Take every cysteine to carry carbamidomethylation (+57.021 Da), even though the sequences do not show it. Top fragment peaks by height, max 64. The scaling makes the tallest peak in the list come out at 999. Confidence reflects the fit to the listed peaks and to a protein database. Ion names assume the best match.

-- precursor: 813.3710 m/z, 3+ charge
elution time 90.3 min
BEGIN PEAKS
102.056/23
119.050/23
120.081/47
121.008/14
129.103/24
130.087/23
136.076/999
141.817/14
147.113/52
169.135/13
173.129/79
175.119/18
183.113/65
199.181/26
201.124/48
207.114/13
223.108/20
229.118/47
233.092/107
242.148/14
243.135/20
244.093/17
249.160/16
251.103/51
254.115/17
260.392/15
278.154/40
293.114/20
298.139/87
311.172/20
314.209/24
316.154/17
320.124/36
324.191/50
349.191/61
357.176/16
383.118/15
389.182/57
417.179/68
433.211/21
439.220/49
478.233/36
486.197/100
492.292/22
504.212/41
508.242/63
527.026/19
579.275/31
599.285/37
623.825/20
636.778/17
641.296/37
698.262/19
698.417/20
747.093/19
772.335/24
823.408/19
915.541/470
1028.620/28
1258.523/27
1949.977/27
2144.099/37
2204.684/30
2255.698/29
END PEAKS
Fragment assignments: 136.08: Y immonium | 233.09: int. YS-18 | 486.20: b5-18 | 173.13: int. SL-28 | 417.18: b4 | 183.11: int. SL-18 | 349.19: y3 | 389.18: a4 | 147.11: y1 | 251.10: int. YS | 201.12: int. SL | 504.21: b5 | 278.15: y2 | 641.30: y5 | 599.29: b6-18 | 478.23: y4 | 1258.52: y10 | 772.34: y6 | 129.10: y1-18 | 314.21: int. SLI | 130.09: y1-17 | 102.06: E immonium | 243.14: int. LE | 223.11: int. YS-28 | 293.11: int. YE | 244.09: int. EN | 254.12: b3 | 357.18: int. LEN
Ranking:
1. (-17.03)-QAAYSLISSYLENNEMYEAMK: 99%
Modifications: cyclisation to pyroglutamate on the N-terminus | Chemical formula: C107H160N24O37S2 | Precursor mass error: +3.9 ppm | Share of listed intensity explained: 60% | Bonds covered: 10 of 20 | Observed mass: 2437.091 Da

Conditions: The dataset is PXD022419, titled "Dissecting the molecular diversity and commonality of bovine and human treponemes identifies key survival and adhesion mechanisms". Cleaved with trypsin. What were the spectra measured on? Q Exactive.